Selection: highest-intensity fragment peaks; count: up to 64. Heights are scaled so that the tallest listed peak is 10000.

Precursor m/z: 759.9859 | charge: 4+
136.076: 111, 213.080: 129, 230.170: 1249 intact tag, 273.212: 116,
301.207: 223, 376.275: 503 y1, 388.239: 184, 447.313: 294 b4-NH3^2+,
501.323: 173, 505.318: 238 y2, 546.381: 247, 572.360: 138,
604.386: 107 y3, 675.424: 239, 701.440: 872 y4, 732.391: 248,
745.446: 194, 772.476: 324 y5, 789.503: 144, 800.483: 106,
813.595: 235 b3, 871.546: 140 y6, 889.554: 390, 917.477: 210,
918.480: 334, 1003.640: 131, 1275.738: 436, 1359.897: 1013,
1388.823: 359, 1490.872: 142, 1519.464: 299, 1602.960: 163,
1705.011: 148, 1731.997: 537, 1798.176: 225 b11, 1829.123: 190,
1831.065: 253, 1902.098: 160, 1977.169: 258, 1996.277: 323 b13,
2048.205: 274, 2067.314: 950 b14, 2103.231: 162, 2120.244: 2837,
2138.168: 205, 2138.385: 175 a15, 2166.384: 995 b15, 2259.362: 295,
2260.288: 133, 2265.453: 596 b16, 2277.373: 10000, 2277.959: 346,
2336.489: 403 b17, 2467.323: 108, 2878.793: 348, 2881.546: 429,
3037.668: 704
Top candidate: [TMT6plex]-ILK[TMT6plex]PGSTALK[TMT6plex]TPTAVVAPVEK[TMT6plex] - 99%
Elemental formula: C129[13C]16H250N28[15N]4O36; Calculated mass: 3035.9134 Da; Precursor mass error: +0.4 ppm; Explained intensity: 25%; Taxon: Homo sapiens; Observed mass: 3035.914 Da

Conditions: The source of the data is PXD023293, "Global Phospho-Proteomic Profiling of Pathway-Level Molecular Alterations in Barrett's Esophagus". Source species: Homo sapiens. Conditions of this sample: material: esophageal biopsy; multiplexed: Barrett's esophagus, paired adjacent normal and non-Barrett's control biopsies. The peptides come from proteins digested with trypsin. Data were collected on Q Exactive HF-X. Multiply charged fragments may be listed at their singly charged m/z, since the data were charge-deconvoluted.